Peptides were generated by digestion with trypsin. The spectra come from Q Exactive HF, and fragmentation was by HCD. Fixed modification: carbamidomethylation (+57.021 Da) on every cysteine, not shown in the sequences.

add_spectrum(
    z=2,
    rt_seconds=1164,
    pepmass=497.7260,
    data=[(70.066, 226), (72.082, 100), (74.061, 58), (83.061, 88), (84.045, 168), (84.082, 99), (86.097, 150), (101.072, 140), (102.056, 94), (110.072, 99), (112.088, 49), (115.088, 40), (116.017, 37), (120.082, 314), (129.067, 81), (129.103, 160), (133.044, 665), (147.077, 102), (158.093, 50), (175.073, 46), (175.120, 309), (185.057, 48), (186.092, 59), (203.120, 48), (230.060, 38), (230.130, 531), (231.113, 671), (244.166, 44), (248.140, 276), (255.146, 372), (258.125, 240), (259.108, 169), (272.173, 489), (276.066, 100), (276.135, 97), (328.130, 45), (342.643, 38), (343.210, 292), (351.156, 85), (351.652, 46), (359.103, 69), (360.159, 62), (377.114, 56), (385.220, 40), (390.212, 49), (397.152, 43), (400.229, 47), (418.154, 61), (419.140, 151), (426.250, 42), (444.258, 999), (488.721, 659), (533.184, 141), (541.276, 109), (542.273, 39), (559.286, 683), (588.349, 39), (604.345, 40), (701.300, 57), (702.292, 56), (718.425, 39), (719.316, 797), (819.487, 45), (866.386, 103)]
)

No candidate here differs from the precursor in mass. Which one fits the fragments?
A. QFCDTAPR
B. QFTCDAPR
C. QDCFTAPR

The answer is A, QFCDTAPR. Match counts for b and y ions: 9 for A, 7 for B and 5 for C.

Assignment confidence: 99%
Matched peaks:
P immonium	70.066
T immonium	74.061
Q-NH3 immonium	84.045
a1	101.072
R-NH3 immonium	112.088
F immonium	120.082
C(cam) immonium	133.044
y1-NH3	158.093
y1	175.120
a2	248.140
y2-NH3	255.146
b2-H2O	258.125
b2-NH3	259.108
y2	272.173
int CD	276.066
b2	276.135
y3	343.210
y6-H2O 2+	351.156
y6-NH3 2+	351.652
int CDT-H2O	359.103
y6 2+	360.159
int CDT	377.114
b3-H2O	418.154
b3-NH3	419.140
y4-H2O	426.250
y4	444.258
precursor-H2O 2+	488.721
b4-H2O	533.184
y5-H2O	541.276
y5	559.286
y6-H2O	701.300
y6-NH3	702.292
y6	719.316
y7	866.386